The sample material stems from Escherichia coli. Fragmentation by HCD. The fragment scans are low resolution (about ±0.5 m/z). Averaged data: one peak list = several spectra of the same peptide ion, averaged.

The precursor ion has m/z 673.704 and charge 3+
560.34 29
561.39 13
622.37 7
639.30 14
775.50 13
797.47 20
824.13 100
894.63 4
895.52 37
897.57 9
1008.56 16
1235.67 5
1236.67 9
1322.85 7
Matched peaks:
- y5, 560.34
- y14 2+, 775.50
- y15 2+, 824.13
- y8, 895.52
- y9, 1008.56
- y11, 1235.67
- y12, 1322.85
Best hit: TASIPINSNLIVHVGNN[Deamidated]VR [45%] / TASIPINSNLIVHVGN[Deamidated]NVR [45%]
Protein: Translocation and assembly module subunit TamB (tamB, P39321); Position in protein: 1021-1039